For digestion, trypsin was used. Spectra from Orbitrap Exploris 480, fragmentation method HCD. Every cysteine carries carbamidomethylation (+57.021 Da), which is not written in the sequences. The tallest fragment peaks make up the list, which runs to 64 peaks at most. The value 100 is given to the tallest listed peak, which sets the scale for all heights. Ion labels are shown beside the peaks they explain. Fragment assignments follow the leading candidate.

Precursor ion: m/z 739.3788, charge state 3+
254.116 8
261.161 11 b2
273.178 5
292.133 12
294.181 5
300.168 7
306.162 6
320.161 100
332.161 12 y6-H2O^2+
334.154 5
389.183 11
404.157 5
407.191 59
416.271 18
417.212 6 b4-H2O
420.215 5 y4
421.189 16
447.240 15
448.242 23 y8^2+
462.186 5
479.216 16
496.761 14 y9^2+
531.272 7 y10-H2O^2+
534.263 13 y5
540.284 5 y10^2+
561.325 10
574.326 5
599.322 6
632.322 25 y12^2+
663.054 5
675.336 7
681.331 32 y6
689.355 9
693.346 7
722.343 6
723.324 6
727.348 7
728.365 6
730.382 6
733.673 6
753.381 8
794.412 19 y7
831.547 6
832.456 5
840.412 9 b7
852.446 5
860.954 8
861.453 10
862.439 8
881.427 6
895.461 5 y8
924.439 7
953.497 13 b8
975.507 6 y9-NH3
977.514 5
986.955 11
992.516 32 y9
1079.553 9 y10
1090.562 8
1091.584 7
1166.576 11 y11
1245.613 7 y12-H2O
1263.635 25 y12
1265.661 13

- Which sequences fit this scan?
  LFSSLEYLPSSPTLFNSGTR (0.99)

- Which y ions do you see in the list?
  y4, y5, y6, y7, y8, y9, y10, y11 and y12.

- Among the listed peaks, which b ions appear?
  b2, b7 and b8.

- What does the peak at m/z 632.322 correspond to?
  m/z 632.322 is assigned as y12^2+, that is, the last 12 residues (PSSPTLFNSGTR), charge 2+.

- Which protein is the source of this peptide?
  Ribonucleoside-diphosphate reductase (MXAN_5057, Q1D2B1), residues 187 to 206.